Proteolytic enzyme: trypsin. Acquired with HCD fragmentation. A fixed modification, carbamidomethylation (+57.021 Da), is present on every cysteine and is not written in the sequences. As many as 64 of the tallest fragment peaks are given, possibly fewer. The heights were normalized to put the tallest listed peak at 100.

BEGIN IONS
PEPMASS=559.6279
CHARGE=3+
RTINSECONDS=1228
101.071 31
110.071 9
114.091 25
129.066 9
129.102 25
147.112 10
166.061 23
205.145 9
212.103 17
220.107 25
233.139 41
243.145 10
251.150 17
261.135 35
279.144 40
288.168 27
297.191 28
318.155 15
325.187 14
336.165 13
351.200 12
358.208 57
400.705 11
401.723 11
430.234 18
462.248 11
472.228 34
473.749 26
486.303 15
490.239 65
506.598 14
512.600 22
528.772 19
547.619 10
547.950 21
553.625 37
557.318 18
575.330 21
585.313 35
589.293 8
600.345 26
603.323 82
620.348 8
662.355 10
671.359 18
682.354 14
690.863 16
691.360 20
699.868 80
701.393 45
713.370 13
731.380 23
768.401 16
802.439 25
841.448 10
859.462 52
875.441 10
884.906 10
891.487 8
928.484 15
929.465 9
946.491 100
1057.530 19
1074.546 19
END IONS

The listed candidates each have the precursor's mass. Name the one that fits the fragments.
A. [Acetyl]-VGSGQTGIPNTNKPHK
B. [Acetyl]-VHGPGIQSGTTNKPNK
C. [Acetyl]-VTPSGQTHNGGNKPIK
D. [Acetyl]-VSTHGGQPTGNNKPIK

B - [Acetyl]-VHGPGIQSGTTNKPNK.

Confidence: 99%
Matched peaks: imm. Q (101.07), imm. H (110.07), a1 (114.09), y1-H2O (129.10), y1 (147.11), internal PN (212.10), y2-H2O (243.15), a2 (251.15), b2-H2O (261.14), b2 (279.14), b3-H2O (318.16), internal GPGI (325.19), b3 (336.17), y6++ (351.20), y3 (358.21), b8-H2O++ (400.71), y7++ (401.72), y8++ (430.23), a5 (462.25), b5-H2O (472.23), y9++ (473.75), y4 (486.30), b5 (490.24), y15+++ (512.60), y10-H2O++ (528.77), p-H2O+++ (553.63), a6 (575.33), b6-H2O (585.31), y5 (600.35), b6 (603.32), y13-H2O++ (662.36), y13++ (671.36), y14-H2O++ (690.86), y14-NH3++ (691.36), y14++ (699.87), y6 (701.39), b7-H2O (713.37), b7 (731.38), y15++ (768.40), y7 (802.44), y8-H2O (841.45), y8 (859.46), b9 (875.44), y9-H2O (928.48), y9-NH3 (929.47), y9 (946.49), y10-NH3 (1057.53), y10 (1074.55)